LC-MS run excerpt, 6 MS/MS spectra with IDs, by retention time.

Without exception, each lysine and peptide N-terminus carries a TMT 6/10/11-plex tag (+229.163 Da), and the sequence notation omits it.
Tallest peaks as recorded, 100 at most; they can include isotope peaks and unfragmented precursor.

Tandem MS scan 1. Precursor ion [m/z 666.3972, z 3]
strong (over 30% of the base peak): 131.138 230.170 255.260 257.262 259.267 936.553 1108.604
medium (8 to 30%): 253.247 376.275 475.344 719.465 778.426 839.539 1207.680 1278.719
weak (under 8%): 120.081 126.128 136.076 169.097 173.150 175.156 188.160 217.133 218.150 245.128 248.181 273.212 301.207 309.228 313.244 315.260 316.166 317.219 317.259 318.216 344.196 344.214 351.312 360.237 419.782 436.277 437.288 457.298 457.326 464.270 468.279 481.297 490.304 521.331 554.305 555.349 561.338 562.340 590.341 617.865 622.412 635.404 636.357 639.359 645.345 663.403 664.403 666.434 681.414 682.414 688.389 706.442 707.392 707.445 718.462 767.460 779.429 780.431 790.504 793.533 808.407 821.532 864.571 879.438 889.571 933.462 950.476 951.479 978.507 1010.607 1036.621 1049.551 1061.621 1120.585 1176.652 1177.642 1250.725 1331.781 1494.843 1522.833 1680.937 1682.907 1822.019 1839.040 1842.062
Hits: {"AYKDGDVAPFVK": 0.99}
Mods: only the fixed ones; Elemental formula: C85[13C]12H152N17[15N]3O24; Monoisotopic mass: 1996.1602 Da; Precursor mass error: +4.8 ppm; Stretches of unproven order: G5-D6
Fragment annotation: 120.081 (imm. F), 126.128 (tag reporter), 131.138 (tag reporter), 136.076 (imm. Y), 169.097 (internal AP), 217.133 (internal PF-CO), 230.170 (tag ion), 245.128 (internal PF), 273.212 (a1+), 301.207 (b1+), 316.166 (internal APF), 344.196 (internal PFV), 360.237 (y4++), 376.275 (y1+), 436.277 (a2+), 464.270 (b2+), 475.344 (y2+), 521.331 (internal YK), 622.412 (y3+), 636.357 (internal YKD), 645.345 (internal KDGD), 688.389 (b9++), 719.465 (y4+), 767.460 (y10++), 790.504 (y5+), 793.533 (a3+), 821.532 (b3+), 889.571 (y6+), 936.553 (b4+), 1061.621 (y8+), 1108.604 (b6+), 1176.652 (y9+), 1207.680 (b7+), 1278.719 (b8+), 1494.843 (a10+), 1522.833 (b10+)

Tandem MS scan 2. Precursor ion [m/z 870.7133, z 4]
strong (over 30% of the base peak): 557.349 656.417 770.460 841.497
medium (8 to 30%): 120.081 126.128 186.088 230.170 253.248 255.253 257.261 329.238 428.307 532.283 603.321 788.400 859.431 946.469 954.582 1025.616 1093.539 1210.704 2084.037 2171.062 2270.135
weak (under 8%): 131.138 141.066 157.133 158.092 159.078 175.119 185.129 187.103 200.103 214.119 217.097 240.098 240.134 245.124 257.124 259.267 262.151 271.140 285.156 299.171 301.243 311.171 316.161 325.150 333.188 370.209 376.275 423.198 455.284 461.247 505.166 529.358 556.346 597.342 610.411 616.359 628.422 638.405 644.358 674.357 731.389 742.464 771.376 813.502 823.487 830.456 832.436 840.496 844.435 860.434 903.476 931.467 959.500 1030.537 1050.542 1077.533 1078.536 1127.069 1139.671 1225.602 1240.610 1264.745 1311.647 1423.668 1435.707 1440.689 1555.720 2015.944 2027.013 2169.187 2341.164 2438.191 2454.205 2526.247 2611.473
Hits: {"VVEVNALANAVSGNKDEAFFSANAAAQASR": 0.99}
Mods: only the fixed ones; Elemental formula: C145[13C]8H245N41[15N]2O49; Monoisotopic mass: 3478.8210 Da; Precursor mass error: +0.9 ppm; Species: Pisum sativum; Stretches of unproven order: N14-K15
Fragment annotation: 120.081 (imm. F), 126.128 (tag reporter), 131.138 (tag reporter), 141.066 (internal SA-H2O), 157.133 (internal AL-CO), 158.092 (y1-NH3+), 159.078 (internal SA), 175.119 (y1+), 185.129 (internal AL), 186.088 (internal NA), 200.103 (internal AQ), 214.119 (internal VN), 230.170 (tag ion), 245.124 (y2-NH3+), 257.124 (internal ANA), 262.151 (y2+), 271.140 (internal AAQ), 285.156 (internal VNA), 299.171 (internal NAL), 301.243 (a1+), 316.161 (y3-NH3+), 329.238 (b1+), 333.188 (y3+), 370.209 (internal NALA), 428.307 (b2+), 461.247 (y4+), 529.358 (a3+), 532.283 (y5+), 557.349 (b3+), 603.321 (y6+), 616.359 (internal SGNK), 628.422 (a4+), 638.405 (b4-H2O+), 644.358 (internal GNKD), 656.417 (b4+), 674.357 (y7+), 742.464 (a5+), 770.460 (b5+), 771.376 (y8-NH3+), 788.400 (y8+), 813.502 (a6+), 823.487 (b6-H2O+), 841.497 (b6+), 859.431 (y9+), 860.434 (y9+ 13C), 946.469 (y10+), 954.582 (b7+), 1025.616 (b8+), 1077.533 (y19-NH3++), 1093.539 (y11+), 1139.671 (b9+), 1210.704 (b10+), 1240.610 (y12+), 1311.647 (y13+), 1423.668 (y14-NH3+), 1440.689 (y14+), 1555.720 (y15+), 2027.013 (y17+), 2084.037 (y18+), 2169.187 (b17+), 2171.062 (y19+), 2270.135 (y20+), 2341.164 (y21+), 2438.191 (y22-NH3+), 2526.247 (y23+)

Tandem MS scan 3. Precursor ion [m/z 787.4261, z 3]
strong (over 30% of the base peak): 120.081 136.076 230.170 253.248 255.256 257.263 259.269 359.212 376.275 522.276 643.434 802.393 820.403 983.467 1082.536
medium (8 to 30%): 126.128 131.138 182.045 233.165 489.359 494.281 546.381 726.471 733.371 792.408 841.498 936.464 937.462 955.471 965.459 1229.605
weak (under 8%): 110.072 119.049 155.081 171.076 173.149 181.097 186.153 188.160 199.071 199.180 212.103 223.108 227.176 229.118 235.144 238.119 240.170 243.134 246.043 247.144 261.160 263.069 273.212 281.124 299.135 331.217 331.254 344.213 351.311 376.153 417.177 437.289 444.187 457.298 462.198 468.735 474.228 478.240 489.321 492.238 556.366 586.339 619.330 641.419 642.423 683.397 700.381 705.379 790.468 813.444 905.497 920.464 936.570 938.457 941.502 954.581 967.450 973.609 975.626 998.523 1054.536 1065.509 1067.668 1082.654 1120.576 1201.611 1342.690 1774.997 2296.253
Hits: {"EYPNSYVFLIDM(ox)PGLK": 0.99}
Mods: oxidation on M12; Elemental formula: C105[13C]8H172N20[15N]2O30S; Monoisotopic mass: 2359.2540 Da; Precursor mass error: +1.1 ppm; Species: Pisum sativum; Stretches of unproven order: none
Fragment annotation: 120.081 (imm. F), 126.128 (tag reporter), 131.138 (tag reporter), 136.076 (imm. Y), 155.081 (internal PG), 199.180 (internal LI-CO), 212.103 (internal PN), 227.176 (internal LI), 229.118 (internal ID), 230.170 (tag ion), 233.165 (internal FL-CO), 247.144 (internal VF), 261.160 (internal FL), 263.069 (internal DM(ox)), 281.124 (internal PNS-H2O), 299.135 (internal PNS), 331.217 (a1+), 359.212 (b1+), 376.153 (internal IDM(ox)), 376.275 (y1+), 462.198 (internal YPNS), 489.359 (y2+), 494.281 (a2+), 522.276 (b2+), 546.381 (y3+), 619.330 (b3+), 643.434 (y4+), 705.379 (a4+), 726.471 (y5-CH4SO+), 733.371 (b4+), 790.468 (y5+), 792.408 (a5+), 802.393 (b5-H2O+), 820.403 (b5+), 841.498 (y6-CH4SO+), 905.497 (y6+), 954.581 (y7-CH4SO+), 955.471 (a6+), 965.459 (b6-H2O+), 983.467 (b6+), 1054.536 (a7+), 1065.509 (b7-NH3+), 1067.668 (y8-CH4SO+), 1082.536 (b7+), 1201.611 (a8+), 1229.605 (b8+), 1342.690 (b9+), 1774.997 (y14-CH4SO+)

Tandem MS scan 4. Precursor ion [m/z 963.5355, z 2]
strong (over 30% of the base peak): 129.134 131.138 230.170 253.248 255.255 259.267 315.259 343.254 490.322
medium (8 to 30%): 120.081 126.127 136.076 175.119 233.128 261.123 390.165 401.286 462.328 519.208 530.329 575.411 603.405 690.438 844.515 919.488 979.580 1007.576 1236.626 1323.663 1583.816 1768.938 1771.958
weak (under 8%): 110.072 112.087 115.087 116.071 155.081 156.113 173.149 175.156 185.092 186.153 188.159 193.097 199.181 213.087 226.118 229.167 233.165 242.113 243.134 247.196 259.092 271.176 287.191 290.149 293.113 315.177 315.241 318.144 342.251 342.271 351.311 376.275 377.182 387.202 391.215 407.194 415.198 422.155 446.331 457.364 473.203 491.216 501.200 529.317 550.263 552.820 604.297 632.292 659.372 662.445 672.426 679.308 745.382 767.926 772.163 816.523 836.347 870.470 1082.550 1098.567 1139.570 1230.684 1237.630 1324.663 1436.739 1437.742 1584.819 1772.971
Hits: {"LFLSPGYPYEEILR": 0.99}
Mods: only the fixed ones; Elemental formula: C90[13C]4H141N18[15N]O24; Monoisotopic mass: 1925.0501 Da; Precursor mass error: +3.3 ppm; Stretches of unproven order: P8-Y9
Fragment annotation: 112.087 (imm. R-NH3), 120.081 (imm. F), 126.127 (tag reporter), 129.134 (tag reporter), 131.138 (tag reporter), 136.076 (imm. Y), 155.081 (internal PG), 175.119 (y1+), 185.092 (internal SP), 230.170 (tag ion), 233.128 (internal YP-CO), 242.113 (internal SPG), 243.134 (internal EI), 259.092 (internal EE), 261.123 (internal YP), 271.176 (y2-NH3+), 293.113 (internal YE), 315.259 (a1+), 318.144 (internal PGY), 343.254 (b1+), 390.165 (internal PYE), 401.286 (y3+), 415.198 (internal PGYP), 422.155 (internal YEE), 462.328 (a2+), 490.322 (b2+), 519.208 (internal PYEE), 530.329 (y4+), 575.411 (a3+), 603.405 (b3+), 632.292 (internal PYEEI), 659.372 (y5+), 662.445 (a4+), 672.426 (b4-H2O+), 690.438 (b4+), 844.515 (b6+), 919.488 (y7+), 979.580 (a7+), 1007.576 (b7+), 1082.550 (y8+), 1139.570 (y9+), 1236.626 (y10+), 1237.630 (y10+ 13C), 1323.663 (y11+), 1324.663 (y11+ 13C), 1436.739 (y12+), 1437.742 (y12+ 13C), 1583.816 (y13+), 1584.819 (y13+ 13C)

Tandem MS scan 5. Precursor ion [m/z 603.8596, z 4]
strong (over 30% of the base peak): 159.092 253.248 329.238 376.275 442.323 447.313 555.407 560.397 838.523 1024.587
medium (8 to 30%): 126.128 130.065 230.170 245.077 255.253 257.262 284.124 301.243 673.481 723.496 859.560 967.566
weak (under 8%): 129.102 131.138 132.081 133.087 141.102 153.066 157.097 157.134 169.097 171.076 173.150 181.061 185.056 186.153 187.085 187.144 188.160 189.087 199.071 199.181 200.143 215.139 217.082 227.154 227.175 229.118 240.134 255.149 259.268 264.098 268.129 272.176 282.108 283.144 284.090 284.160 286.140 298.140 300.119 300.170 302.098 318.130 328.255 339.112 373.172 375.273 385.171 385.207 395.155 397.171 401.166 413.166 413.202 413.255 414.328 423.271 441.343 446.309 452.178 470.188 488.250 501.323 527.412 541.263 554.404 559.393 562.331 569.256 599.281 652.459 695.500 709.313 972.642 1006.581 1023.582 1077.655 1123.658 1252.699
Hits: {"VILPADEGVESTIWLLAK": 0.99}
Mods: only the fixed ones; Elemental formula: C107[13C]8H188N22[15N]2O31; Monoisotopic mass: 2411.4081 Da; Precursor mass error: +0.5 ppm; Stretches of unproven order: S11-T12
Fragment annotation: 126.128 (tag reporter), 129.102 (internal GV-CO), 131.138 (tag reporter), 141.102 (internal PA-CO), 157.097 (internal GV), 159.092 (imm. W), 169.097 (internal PA), 171.076 (internal ST-H2O), 187.144 (internal TI-CO), 189.087 (internal ST), 199.071 (internal ES-H2O), 199.181 (internal IL-CO), 215.139 (internal TI), 217.082 (internal ES), 227.175 (internal IL), 229.118 (internal VE), 230.170 (tag ion), 245.077 (internal DE), 268.129 (internal EGV-H2O), 272.176 (internal IW-CO), 284.090 (internal DEG-H2O), 284.124 (internal PAD), 286.140 (internal EGV), 300.119 (internal EST-H2O), 300.170 (internal IW), 301.243 (a1+), 302.098 (internal DEG), 318.130 (internal EST), 329.238 (b1+), 373.172 (internal GVES), 376.275 (y1+), 401.166 (internal DEGV), 413.166 (internal PADE), 413.255 (internal IWL), 414.328 (a2+), 442.323 (b2+), 447.313 (y2+), 470.188 (internal PADEG), 488.250 (internal STIW), 527.412 (a3+), 555.407 (b3+), 560.397 (y3+), 569.256 (internal PADEGV), 652.459 (b4+), 673.481 (y4+), 695.500 (a5+), 723.496 (b5+), 838.523 (b6+), 859.560 (y5+), 967.566 (b7+), 972.642 (y6+), 1006.581 (b8-H2O+), 1024.587 (b8+), 1123.658 (b9+), 1252.699 (b10+)

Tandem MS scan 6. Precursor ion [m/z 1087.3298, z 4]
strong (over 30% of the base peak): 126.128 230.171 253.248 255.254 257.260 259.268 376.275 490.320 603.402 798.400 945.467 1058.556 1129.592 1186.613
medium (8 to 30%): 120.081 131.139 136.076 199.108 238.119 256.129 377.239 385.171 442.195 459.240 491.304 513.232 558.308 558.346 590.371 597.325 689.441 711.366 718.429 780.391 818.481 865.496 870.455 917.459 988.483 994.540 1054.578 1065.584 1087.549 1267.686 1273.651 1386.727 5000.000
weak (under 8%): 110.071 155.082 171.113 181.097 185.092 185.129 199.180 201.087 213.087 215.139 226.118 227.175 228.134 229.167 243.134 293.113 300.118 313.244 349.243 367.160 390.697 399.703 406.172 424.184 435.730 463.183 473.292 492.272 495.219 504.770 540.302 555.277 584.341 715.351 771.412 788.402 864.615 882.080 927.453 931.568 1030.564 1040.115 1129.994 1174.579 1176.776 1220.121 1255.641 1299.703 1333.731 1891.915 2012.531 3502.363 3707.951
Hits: {"FYGNSFIAGPTGEIVSVADDKEEAVLIAEFDLNK": 0.90}
Mods: only the fixed ones; Elemental formula: C190[13C]12H312N41[15N]3O61; Monoisotopic mass: 4345.2978 Da; Precursor mass error: -1.8 ppm; Species: Pisum sativum; Stretches of unproven order: P10-I27
Fragment annotation: 120.081 (imm. F), 126.128 (tag reporter), 131.139 (tag reporter), 136.076 (imm. Y), 226.118 (internal AGP), 230.171 (tag ion), 238.119 (internal GPT-H2O), 256.129 (internal GPT), 349.243 (a1+), 376.275 (y1+), 377.239 (b1+), 385.171 (internal PTGE), 406.172 (internal GNSF), 463.183 (internal AEFD), 473.292 (y2-NH3+), 490.320 (y2+), 540.302 (b2+), 597.325 (b3+), 603.402 (y3+), 711.366 (b4+), 718.429 (y4+), 780.391 (b5-H2O+), 798.400 (b5+), 865.496 (y5+), 927.453 (b6-H2O+), 945.467 (b6+), 994.540 (y6+), 1058.556 (b7+), 1065.584 (y7+), 1129.592 (b8+), 1186.613 (b9+)

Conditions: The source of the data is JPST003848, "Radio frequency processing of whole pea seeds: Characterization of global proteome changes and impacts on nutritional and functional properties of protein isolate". The biological material was derived from Lathyrus oleraceus subsp. oleraceus. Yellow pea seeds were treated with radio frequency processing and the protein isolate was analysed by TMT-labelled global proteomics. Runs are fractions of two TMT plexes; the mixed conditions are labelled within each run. Digestion of the proteins employed trypsin. Instrument | Q Exactive.